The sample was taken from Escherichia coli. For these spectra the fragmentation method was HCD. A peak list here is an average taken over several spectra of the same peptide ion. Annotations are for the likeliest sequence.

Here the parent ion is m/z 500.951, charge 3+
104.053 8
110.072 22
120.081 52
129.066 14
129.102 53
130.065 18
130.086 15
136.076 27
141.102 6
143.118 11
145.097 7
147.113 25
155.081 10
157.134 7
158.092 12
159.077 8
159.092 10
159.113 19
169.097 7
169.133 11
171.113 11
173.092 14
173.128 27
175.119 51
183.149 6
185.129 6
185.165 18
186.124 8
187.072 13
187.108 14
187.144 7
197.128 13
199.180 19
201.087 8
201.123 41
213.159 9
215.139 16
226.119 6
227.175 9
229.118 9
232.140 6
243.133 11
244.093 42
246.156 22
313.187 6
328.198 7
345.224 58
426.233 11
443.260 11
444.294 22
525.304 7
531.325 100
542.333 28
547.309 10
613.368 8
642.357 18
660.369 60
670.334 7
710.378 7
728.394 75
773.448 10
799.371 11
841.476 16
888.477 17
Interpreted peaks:
y1 +R	175.119
y2 +A	246.156
y3 +V	345.224
y4 +V	444.294
y5 +S	531.325
y6 +E	660.369
y7 +I	773.448
y8 +D	888.477
b4	443.260
b5 +V	542.333
b6 +A	613.368
b7 +D	728.394
b8 +I	841.476
y1-NH3	158.092
y3-NH3	328.198
y6-H2O	642.357
b4-NH3	426.233
b5-NH3	525.304
b7-H2O	710.378
internal VA-CO	143.118
internal AD-CO	159.077
internal SV-CO	159.113
internal SV-H2O	169.097
internal VA	171.113
internal TV-CO	173.128
internal AD	187.072
internal SV	187.108
internal TV	201.123
internal IE-CO	215.139
internal DI	229.118
internal IE	243.133
internal VNV	313.187
Ranked matches:
* KTVNVADIESVVAR - confident, 99%
Mods: none | Formula: C64H113N19O22 | Intensity explained: 60% | Bonds covered: 10 of 13 | Protein match: ATP-dependent Clp protease ATP-binding subunit ClpA (clpA, P0ABH9) | Location: 419-432 | Taxon: Escherichia coli | Residues the ladder does not order: K1-N4